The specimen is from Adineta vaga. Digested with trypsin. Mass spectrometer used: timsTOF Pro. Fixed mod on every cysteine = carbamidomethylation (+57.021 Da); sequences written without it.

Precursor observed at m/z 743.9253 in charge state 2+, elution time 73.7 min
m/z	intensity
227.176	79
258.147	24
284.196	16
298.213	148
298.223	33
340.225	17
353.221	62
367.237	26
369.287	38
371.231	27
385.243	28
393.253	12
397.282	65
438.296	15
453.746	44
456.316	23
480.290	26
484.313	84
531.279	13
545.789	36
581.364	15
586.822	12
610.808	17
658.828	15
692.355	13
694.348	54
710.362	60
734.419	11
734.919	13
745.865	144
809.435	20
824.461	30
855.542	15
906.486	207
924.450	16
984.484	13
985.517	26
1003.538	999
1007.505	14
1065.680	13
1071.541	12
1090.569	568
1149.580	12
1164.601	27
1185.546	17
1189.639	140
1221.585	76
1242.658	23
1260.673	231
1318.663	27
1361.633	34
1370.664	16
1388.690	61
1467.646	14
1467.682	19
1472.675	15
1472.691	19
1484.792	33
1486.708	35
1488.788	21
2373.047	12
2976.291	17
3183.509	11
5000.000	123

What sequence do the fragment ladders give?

Taking the precursor at m/z 743.9253 with its charge of 2+, we get a neutral mass of 1485.836 Da.

y ions in order from the C-terminus, measured from water plus a proton (19.018):
y? 710.362: +691.344 = a stretch that the mass alone does not identify
y? 809.435: +99.073 = V
y? 906.486: +97.051 = P
y? 1003.538: +97.052 = P
y? 1090.569: +87.031 = S
y? 1189.639: +99.070 = V
y? 1260.673: +71.034 = A
From the last y ion up to MH+: 226.17 = maybe L/I + L/I

Starting from a proton (1.007), the b series reads from the N-terminus:
b2 227.176: +226.169 = maybe L/I + L/I
b3 298.213: +71.037 = A
b4 397.282: +99.069 = V
b5 484.313: +87.031 = S
b6 581.364: +97.051 = P

Reading, N- to C-terminus: {226.169}AVSPPV{691.344} (unresolved stretches are given as masses).

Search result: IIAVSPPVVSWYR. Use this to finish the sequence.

- II: calculated 226.168, observed 226.169
- VSWYR: calculated 691.344, observed 691.344
Peptide mass: 1485.834 Da (calculated).

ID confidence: secure, 99%
Peak annotations: 1003.538 = y8, 1090.569 = y9, 1260.673 = y11, 906.486 = y7, 298.213 = b3, 1189.639 = y10, 484.313 = b5, 227.176 = b2, 397.282 = b4, 710.362 = y5, 453.746 = y7^2+, 369.287 = a4, 545.789 = y9^2+, 371.231 = int IAVS, 258.147 = int AVS, 456.316 = a5, 1242.658 = y11-H2O, 809.435 = y6, 284.196 = int IAV, 581.364 = b6, 692.355 = y5-H2O, 734.919 = parent-H2O^2+, 393.253 = int PPVV